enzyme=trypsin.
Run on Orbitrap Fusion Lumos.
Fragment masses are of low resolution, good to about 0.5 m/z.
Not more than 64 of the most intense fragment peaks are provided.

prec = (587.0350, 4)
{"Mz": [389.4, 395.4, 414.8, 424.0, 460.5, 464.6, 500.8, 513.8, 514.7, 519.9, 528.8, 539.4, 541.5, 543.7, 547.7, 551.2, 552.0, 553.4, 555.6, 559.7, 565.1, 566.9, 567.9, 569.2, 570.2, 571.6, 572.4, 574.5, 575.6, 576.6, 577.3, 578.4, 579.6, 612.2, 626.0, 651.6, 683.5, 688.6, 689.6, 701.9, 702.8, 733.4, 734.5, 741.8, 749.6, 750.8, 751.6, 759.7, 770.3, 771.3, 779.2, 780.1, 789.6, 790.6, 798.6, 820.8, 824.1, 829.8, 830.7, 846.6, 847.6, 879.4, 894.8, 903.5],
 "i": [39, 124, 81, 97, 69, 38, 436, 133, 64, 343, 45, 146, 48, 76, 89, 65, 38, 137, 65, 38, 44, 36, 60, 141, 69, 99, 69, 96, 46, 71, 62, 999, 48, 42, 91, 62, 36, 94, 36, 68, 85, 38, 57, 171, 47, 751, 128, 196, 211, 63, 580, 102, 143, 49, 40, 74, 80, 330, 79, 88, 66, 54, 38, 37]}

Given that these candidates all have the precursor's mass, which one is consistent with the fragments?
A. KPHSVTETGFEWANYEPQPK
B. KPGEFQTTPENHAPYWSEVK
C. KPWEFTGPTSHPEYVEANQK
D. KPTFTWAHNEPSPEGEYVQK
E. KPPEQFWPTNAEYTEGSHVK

Choose C, KPWEFTGPTSHPEYVEANQK. Series b and y, matched ions: 5 for A, 9 for B, 20 for C, 6 for D and 2 for E.

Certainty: 0.99
Identified fragments: 750.8 = y13++, 779.2 = y14++, 500.8 = y13+++, 519.9 = y14+++, 829.8 = y15++ or b14++, 770.3 = y14-H2O++, 741.8 = y13-H2O++, 539.4 = y9++, 789.6 = b6, 395.4 = b3-NH3 or b6++, 571.6 = y5-H2O, 688.6 = y6 or b5, 626.0 = b11-H2O++, 846.6 = b7, 460.5 = y4, 651.6 = y11++, 790.6 = b6 isotope, 541.5 = b4, 389.4 = y3